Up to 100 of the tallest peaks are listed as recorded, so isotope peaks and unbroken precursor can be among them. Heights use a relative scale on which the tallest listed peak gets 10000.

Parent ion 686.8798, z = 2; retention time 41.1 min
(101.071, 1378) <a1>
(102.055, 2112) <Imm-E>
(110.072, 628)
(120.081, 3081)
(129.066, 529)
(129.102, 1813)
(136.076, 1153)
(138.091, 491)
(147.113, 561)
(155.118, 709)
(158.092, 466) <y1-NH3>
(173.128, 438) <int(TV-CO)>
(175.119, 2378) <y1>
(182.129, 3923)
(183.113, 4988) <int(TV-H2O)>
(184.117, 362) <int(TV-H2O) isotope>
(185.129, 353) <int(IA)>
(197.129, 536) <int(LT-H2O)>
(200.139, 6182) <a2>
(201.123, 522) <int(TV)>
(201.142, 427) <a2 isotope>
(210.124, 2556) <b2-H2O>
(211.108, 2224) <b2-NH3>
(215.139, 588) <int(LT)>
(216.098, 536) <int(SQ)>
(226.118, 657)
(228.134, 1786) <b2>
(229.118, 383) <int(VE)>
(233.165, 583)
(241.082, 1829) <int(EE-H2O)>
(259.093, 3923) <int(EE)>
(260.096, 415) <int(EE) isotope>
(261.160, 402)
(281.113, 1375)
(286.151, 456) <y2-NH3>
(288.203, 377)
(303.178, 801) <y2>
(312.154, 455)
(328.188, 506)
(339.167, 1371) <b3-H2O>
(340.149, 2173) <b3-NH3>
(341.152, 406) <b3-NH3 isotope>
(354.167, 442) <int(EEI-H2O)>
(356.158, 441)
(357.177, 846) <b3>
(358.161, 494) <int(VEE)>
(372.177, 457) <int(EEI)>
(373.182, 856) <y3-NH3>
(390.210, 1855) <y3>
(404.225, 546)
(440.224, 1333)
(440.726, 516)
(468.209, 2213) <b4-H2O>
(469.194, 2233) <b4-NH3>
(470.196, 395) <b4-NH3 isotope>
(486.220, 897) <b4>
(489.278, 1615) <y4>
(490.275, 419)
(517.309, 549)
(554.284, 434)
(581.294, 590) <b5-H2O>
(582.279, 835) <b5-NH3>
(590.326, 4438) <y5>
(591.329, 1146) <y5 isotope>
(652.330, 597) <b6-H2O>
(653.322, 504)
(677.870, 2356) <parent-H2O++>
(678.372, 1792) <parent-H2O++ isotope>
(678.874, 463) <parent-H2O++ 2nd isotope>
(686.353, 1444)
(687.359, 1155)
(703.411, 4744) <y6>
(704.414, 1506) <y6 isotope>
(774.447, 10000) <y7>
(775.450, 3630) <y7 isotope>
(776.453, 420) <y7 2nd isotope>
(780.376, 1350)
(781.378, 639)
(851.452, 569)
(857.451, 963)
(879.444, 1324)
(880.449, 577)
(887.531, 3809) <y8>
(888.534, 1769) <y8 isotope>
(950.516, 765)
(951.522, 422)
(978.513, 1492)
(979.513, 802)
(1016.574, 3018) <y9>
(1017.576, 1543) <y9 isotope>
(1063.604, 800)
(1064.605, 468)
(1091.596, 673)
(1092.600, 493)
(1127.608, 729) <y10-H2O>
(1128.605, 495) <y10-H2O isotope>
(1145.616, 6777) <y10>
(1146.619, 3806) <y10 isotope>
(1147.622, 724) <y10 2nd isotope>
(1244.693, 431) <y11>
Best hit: QVEEIALTVSQR (very high)
Elemental formula: C58H101N17O21
Calculated mass: 1371.7358 Da
Mass error: +6.7 ppm
Explained intensity: 75%
Bonds covered: 11 of 11
Source protein: deoxyribose-phosphate aldolase (Dera, Q7K209)
Protein positions: 30-41
Observed mass: 1371.745 Da
Order not shown by the fragments: none

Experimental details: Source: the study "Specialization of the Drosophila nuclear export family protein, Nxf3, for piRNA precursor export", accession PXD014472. Species: Drosophila melanogaster. The sample: strain: w1118; material: ovary; genotype: wild type (control); time: 3-5 days old; treatment: Nxf3 immunoprecipitation; extract: anti-Nxf3 immunoprecipitate, on-bead trypsin digest. The proteins were cleaved with trypsin. For these measurements the instrument was Q Exactive HF and fragmentation was done by HCD.